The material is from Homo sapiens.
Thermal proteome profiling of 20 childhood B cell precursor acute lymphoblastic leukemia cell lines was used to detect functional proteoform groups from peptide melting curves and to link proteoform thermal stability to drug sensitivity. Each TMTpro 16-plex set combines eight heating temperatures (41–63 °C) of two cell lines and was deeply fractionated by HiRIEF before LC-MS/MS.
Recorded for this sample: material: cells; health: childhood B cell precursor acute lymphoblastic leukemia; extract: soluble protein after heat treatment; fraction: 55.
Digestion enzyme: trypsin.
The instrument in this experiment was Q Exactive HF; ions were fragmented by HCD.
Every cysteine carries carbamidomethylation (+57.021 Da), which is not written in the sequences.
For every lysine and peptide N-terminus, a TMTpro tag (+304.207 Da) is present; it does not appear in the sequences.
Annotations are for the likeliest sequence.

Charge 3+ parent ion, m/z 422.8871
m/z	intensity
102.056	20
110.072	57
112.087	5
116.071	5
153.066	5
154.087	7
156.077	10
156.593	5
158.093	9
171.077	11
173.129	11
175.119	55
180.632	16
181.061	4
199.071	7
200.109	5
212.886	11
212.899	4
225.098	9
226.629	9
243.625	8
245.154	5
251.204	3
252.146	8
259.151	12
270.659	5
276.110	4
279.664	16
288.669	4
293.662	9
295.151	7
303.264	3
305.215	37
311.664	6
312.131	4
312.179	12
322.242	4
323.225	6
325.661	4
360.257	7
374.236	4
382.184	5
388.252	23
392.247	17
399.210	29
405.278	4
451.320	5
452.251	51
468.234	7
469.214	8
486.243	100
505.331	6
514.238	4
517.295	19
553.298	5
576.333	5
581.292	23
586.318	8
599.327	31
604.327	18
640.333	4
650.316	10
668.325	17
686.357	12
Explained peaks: {"175.119": "y1", "312.179": "y2", "156.593": "y2^2", "399.210": "y3", "200.109": "y3^2", "486.243": "y4", "243.625": "y4^2", "599.327": "y5", "686.357": "y6", "452.251": "b1", "581.292": "b2", "668.325": "b3", "158.093": "y1-NH3", "295.151": "y2-NH3", "382.184": "y3-NH3", "468.234": "y4-H2O", "469.214": "y4-NH3", "517.295": "b2-CH4SO", "604.327": "b3-CH4SO", "650.316": "b3-H2O", "553.298": "a2", "640.333": "a3", "225.098": "int SH", "312.131": "int SSH", "102.056": "immonium E", "110.072": "immonium H", "112.087": "immonium R-NH3", "305.215": "tag ion"}
Putative peptide: M(+15.99)ESLSSHR, 99%
Mods: oxidation on M1
Explained intensity: 68%
Cleavages seen: 7 of 7
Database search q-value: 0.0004
Source protein: TP53-binding protein 1 (TP53BP1, Q12888)
Protein's organism: Homo sapiens
Precursor neutral mass: 1265.639 Da
Residues whose order the peaks leave open: none